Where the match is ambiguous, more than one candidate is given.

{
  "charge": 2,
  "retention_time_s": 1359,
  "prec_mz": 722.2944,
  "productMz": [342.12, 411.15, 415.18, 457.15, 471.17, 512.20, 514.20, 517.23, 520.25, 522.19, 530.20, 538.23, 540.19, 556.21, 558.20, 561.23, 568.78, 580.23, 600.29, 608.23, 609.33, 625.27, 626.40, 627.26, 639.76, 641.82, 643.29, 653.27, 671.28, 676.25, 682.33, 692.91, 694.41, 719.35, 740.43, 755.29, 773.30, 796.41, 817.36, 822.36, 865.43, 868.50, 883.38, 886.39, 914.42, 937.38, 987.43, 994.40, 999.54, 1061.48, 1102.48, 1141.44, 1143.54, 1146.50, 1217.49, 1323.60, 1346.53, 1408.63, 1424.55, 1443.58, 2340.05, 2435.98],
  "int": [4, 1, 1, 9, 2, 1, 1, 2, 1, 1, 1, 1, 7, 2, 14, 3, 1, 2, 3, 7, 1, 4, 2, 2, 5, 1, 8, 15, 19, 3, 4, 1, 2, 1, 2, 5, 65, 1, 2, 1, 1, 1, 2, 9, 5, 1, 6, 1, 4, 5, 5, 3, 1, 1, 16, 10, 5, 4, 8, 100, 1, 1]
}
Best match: PEDDTIPDEEHF
Estimated confidence: secure
PTMs: none
Chemical formula: C62H86N14O26
Error: -6.6 ppm
Explained intensity: 78%
Bonds covered: 10 of 11
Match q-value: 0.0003
Source protein: Exportin-2 (CSE1L, P55060)
Position in protein: 879-890
Observed mass: 1442.574 Da
Order not fixed by the main ion series: none
Identified fragments: 342.12 b3; 457.15 b4; 471.17 int. PDEE; 530.20 a5; 540.19 b5-H2O; 558.20 b5; 561.23 y4; 608.23 int. PDEEH; 639.76 b11^2+; 643.29 a6; 653.27 b6-H2O; 671.28 b6; 676.25 y5; 755.29 y6-H2O; 773.30 y6; 886.39 y7; 987.43 y8; 994.40 b9-H2O; 1102.48 y9; 1141.44 b10; 1217.49 y10; 1346.53 y11; 1443.58 prec

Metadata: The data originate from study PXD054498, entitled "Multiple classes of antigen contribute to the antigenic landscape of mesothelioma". The sample analysed here came from Homo sapiens. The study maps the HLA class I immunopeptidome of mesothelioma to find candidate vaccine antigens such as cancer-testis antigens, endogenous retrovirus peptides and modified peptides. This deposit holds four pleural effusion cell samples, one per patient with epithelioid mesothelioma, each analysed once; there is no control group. Recorded for this sample: material: pleural effusion cells; clinical group: epithelioid malignant pleural mesothelioma; extract: HLA class I peptides (W6/32 immunoprecipitation). Protease digestion: not performed. These spectra were measured on Bruker Daltonics timsTOF series.